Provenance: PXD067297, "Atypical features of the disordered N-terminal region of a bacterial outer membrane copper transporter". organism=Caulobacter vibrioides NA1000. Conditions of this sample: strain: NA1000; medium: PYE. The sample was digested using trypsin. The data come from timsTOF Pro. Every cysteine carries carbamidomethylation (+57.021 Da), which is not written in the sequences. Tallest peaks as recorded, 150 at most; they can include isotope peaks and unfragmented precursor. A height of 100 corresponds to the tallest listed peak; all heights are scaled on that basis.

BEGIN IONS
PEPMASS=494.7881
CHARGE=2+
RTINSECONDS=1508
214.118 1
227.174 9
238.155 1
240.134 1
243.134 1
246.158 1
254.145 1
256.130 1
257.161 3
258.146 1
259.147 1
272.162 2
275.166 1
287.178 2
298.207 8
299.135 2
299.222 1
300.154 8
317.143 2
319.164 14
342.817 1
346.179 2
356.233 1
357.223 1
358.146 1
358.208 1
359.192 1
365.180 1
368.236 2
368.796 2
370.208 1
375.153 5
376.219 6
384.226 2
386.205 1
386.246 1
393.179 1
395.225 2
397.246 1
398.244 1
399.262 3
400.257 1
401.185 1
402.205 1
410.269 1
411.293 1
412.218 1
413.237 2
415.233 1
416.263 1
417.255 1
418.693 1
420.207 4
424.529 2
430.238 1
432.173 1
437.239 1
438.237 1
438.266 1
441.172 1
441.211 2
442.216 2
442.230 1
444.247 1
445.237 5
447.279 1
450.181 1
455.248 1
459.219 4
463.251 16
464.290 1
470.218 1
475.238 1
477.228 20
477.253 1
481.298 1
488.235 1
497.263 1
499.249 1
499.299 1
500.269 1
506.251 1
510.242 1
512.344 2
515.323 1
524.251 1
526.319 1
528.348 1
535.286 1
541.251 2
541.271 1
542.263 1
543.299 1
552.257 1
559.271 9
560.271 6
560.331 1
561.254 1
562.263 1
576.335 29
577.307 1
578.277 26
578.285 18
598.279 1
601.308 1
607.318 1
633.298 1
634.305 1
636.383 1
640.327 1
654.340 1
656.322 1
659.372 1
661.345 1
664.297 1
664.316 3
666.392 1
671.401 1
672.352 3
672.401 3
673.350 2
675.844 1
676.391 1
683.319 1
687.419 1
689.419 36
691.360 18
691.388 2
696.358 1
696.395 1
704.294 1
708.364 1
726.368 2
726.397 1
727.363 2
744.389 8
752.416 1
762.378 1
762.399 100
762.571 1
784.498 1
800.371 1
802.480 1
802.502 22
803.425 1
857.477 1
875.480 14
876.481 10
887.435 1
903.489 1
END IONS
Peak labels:
376.22: y3
463.25: y4
576.34: y5
689.42: y6
802.50: y7
300.15: b3
413.24: b4
526.32: b5
257.16: y2-H2O
258.15: y2-NH3
358.21: y3-H2O
359.19: y3-NH3
445.24: y4-H2O
784.50: y7-H2O
395.23: b4-H2O
696.40: b7-H2O
272.16: a3
299.14: int STQ-H2O
317.14: int STQ
Peptide call: GEILLSTQK
Probability correct: 0.99
Close rivals: none
Theoretical neutral mass: 987.5601 Da
Precursor mass error: +1.6 ppm
Protein match: FAD/FMN-containing dehydrogenase (CCNA_03500, A0A0H3CD86)
Location: 87-95
Taxon: Caulobacter vibrioides
Residues the ladder does not order: G1-E2, T7-K9